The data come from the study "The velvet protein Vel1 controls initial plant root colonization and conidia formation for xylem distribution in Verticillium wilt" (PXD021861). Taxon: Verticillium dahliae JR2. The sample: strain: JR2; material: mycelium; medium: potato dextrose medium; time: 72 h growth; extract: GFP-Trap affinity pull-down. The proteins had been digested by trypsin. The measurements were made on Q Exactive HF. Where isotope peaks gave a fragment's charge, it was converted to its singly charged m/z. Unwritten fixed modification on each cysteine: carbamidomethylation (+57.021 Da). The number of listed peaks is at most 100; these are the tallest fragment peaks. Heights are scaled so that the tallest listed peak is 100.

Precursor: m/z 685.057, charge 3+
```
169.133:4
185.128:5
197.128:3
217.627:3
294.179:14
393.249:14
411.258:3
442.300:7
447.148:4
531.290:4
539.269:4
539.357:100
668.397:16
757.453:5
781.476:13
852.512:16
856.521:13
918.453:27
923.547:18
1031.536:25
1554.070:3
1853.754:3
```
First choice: LKDVFDEAIVAALEPPVVK (strong, 90%)
Formula: C96H157N21O28
Calculated mass: 2052.1507 Da
Matched intensity: 86%
Protein match: Uncharacterized protein (BJF96_g4565, A0A2J8E401)
Position in protein: 167-185
Observed mass: 2052.149 Da
Peak annotations: y5 = 539.357, b8 = 918.453, b9 = 1031.536, y9 = 923.547, y6 = 668.397, y8 = 852.512, internal-PPV = 294.179, internal-PPVV = 393.249, y7 = 781.476, y4 = 442.300, internal-AI = 185.128, internal-PV-CO = 169.133, internal-PV = 197.128